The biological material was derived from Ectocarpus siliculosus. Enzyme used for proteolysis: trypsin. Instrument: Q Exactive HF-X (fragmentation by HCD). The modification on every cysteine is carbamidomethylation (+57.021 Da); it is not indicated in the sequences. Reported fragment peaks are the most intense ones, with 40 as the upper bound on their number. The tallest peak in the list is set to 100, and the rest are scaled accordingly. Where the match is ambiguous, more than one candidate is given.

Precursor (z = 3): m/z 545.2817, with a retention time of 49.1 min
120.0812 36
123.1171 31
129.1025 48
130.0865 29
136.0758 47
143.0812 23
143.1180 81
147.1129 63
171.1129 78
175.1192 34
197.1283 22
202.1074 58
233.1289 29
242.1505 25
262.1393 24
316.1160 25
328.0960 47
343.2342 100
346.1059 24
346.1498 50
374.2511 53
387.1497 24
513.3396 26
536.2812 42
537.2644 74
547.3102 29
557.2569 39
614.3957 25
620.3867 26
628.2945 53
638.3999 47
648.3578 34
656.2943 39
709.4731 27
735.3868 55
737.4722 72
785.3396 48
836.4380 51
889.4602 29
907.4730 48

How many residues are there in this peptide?
The peptide is 17 residues long.

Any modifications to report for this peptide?
Modifications to report: none.

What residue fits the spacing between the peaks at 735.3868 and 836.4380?
The two peaks differ by 101.0512; this matches threonine (T), residue mass 101.0477.

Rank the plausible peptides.
VAAAEDAVATSTTALDK
Conf.: secure, 99%
Other possibilities: none close

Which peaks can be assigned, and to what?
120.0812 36 unknown
123.1171 31 unknown
129.1025 48 y1-H2O
130.0865 29 y1-NH3
136.0758 47 unknown
143.0812 23 unknown
143.1180 81 a2
147.1129 63 y1
171.1129 78 b2
175.1192 34 unknown
197.1283 22 unknown
202.1074 58 unknown
233.1289 29 unknown
242.1505 25 b3
262.1393 24 y2
316.1160 25 internal AED
328.0960 47 unknown
343.2342 100 unknown
346.1059 24 unknown
346.1498 50 unknown
374.2511 53 unknown
387.1497 24 internal AAED
513.3396 26 unknown
536.2812 42 unknown
537.2644 74 unknown
547.3102 29 y5
557.2569 39 b6
614.3957 25 unknown
620.3867 26 unknown
628.2945 53 b7
638.3999 47 unknown
648.3578 34 y6
656.2943 39 unknown
709.4731 27 unknown
735.3868 55 y7
737.4722 72 unknown
785.3396 48 unknown
836.4380 51 y8
889.4602 29 y9-H2O
907.4730 48 y9

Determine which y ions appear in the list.
y1, y2, y5, y6, y7, y8 and y9.

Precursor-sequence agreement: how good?
Computed m/z 545.2808, giving +1.6 ppm error.